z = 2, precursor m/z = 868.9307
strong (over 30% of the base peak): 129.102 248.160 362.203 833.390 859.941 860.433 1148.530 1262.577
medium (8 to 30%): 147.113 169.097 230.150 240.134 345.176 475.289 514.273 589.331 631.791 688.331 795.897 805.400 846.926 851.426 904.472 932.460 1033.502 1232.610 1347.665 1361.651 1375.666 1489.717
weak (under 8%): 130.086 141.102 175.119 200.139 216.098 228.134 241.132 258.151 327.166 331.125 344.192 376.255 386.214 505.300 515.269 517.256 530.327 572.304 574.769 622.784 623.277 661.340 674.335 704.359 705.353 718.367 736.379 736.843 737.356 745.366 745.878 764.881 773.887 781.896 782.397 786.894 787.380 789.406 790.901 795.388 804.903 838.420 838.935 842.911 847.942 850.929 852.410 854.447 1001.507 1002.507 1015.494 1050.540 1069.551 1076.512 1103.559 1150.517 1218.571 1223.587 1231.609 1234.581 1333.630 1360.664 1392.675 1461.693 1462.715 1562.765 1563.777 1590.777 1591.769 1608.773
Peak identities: y(1) +K = 147.113 | y(2) +T = 248.160 | y(3) +N = 362.203 | y(4) +I = 475.289 | y(5) +N = 589.331 | y(6) +D = 704.359 | y(7) +T = 805.400 | y(8) +V = 904.472 | y(10) +GD = 1076.512 | y(11) +F = 1223.587 | b(4) = 386.214 | b(5) +Q = 514.273 | b(6) +F = 661.340 | b(7) +G = 718.367 | b(8) +D = 833.390 | b(9) +V = 932.460 | b(10) +T = 1033.502 | b(10)^2+ = 517.256 | b(11) +D = 1148.530 | b(11)^2+ = 574.769 | b(12) +N = 1262.577 | b(12)^2+ = 631.791 | b(13) +I = 1375.666 | b(13)^2+ = 688.331 | b(14) +N = 1489.717 | y(1)-H2O = 129.102 | y(1)-NH3 = 130.086 | y(2)-H2O = 230.150 | y(3)-H2O = 344.192 | y(3)-NH3 = 345.176 | y(5)-NH3 = 572.304 | y(12)-H2O = 1333.630 | y(14)-H2O = 1461.693 | b(2)-NH3 = 241.132 | b(10)-H2O = 1015.494 | b(12)-H2O^2+ = 622.784 | b(12)-NH3^2+ = 623.277 | b(14)-NH3^2+ = 736.843 | a(12) = 1234.581 | a(13) = 1347.665 | NT internal = 216.098 | TDN internal = 331.125
Assignment: TRAGQFGDVTDNINTK
Probability correct: 99%
Chemical formula: C72H117N23O27; Bonds covered: 12 of 15; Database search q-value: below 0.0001; Source protein: 2-isopropylmalate synthase (leuA, B2ULC1); Protein positions: 251-266; Taxon: Akkermansia muciniphila; Observed mass: 1735.847 Da; Order not shown by the fragments: T1-G4
Probably mixed in: NLNGLRGEFTEEKTK [z=2] - b(2) = 228.134 | y(3) = 376.255 | y(4) = 505.300 | b(8) = 854.447 | b(11) = 1231.609

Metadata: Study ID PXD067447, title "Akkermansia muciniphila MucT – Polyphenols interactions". Origin (species): Akkermansia muciniphila ATCC BAA-835. Digestion of the proteins employed trypsin. The mass spectrometer used was Orbitrap Exploris 480, with HCD as the fragmentation method.